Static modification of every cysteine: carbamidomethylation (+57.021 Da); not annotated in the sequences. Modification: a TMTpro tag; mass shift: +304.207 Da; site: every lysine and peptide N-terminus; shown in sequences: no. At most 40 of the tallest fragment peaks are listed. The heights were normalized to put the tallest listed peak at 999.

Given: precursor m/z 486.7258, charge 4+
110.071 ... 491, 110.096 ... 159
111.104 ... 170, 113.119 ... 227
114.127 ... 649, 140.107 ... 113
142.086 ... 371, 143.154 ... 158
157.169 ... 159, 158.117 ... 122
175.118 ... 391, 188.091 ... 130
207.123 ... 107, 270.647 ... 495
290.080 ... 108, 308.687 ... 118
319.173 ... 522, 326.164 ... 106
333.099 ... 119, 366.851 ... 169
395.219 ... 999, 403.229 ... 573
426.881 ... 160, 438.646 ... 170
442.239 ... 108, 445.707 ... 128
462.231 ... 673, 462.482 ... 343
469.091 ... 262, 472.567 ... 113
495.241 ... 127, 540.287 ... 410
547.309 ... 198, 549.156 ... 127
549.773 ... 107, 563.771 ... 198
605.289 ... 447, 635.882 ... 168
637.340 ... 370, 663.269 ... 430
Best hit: Y[Phospho]DARVHT[Phospho]PHLDR (confidence 99%)
Chemical formula: C72[13C]7H125N23[15N]2O28P2; Cleavages seen: 8 of 11; Protein's organism: Homo sapiens; Neutral mass: 1942.874 Da
Explained peaks:
175.118 y1
403.229 y3
540.287 y4
270.647 y4(2+)
637.340 y5
319.173 y5(2+)
663.269 b2
445.707 b4(2+)
495.241 b5(2+)
563.771 b6(2+)
605.289 b7-98(2+)
462.231 precursor-98(4+)
442.239 int. DARV
110.071 imm(H)
462.482 precursor-98(4+) M+1

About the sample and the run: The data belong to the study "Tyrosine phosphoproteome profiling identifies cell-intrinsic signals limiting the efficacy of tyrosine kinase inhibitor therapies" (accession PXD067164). Sampled organism(s): Homo sapiens. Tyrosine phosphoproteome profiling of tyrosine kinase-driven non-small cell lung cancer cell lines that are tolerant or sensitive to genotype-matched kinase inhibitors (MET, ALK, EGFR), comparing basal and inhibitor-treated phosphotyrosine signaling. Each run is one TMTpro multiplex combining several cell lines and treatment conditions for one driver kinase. Sample conditions: material: cultured cancer cells; medium: RPMI-1640 with 10% FBS; extract: phosphotyrosine peptide immunoprecipitation then Fe-NTA enrichment. Enzyme: trypsin. Setup: Orbitrap Exploris 480, HCD.